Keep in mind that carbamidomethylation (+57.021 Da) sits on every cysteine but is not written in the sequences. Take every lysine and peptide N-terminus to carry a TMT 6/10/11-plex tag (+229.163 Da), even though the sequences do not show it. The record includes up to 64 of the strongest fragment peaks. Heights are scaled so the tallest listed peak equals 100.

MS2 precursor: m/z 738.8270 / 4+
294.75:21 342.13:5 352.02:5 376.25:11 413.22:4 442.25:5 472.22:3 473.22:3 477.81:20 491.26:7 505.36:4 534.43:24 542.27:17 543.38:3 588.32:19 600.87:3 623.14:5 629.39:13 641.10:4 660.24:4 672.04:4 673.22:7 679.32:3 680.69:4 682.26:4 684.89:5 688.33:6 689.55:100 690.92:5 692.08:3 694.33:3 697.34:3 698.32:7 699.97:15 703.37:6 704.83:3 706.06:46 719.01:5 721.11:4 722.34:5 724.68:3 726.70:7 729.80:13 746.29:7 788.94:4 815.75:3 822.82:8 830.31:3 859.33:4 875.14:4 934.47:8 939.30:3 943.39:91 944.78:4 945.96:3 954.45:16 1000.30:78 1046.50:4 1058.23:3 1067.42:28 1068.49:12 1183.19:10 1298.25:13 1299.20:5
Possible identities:
1) QAIPEDAIPEES[Phospho]GDEDEDDPDK (90%)
Modified residues: phosphorylation on S12; Molecular formula: C114[13C]8H189N26[15N]2O54P; Monoisotopic mass: 2951.2851 Da; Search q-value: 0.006; From protein: Histone deacetylase 1 (HDAC1, Q13547); Protein positions: 382-403; Cleavage: one end was not made by the enzyme; Order taken from the database: A2-I3, P4-A7, P9-E10, E11-S12, G13-D18
Explained peaks: 943.39 y14(2+) | 1000.30 y15(2+) | 1067.42 b8 | 534.43 b8(2+) | 294.75 y3(2+) | 477.81 b7(2+) | 588.32 y3 | 542.27 b3 | 954.45 b7 | 1298.25 y21(2+) | 1068.49 b8 iso1 | 376.25 y1 | 1183.19 b19(2+) | 934.47 y14-H2O(2+) | 491.26 y2 | 746.29 b12-H3PO4(2+) | 703.37 y4 | 682.26 y10(2+) | 830.31 y12(2+) | 543.38 b3 iso1

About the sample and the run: Taxonomy: Homo sapiens. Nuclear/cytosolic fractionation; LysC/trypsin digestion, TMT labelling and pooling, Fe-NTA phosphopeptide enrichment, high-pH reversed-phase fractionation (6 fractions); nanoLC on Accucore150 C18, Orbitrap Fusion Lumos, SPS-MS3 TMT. Sample conditions: strain: HEK293T; material: cells; extract: phosphopeptide enrichment (Fe-NTA); fraction: 1. Peptides were generated by digestion with trypsin. Peptides were fragmented with CID and the spectra were recorded on Orbitrap Fusion Lumos. Fragment m/z values are accurate only to about 0.5.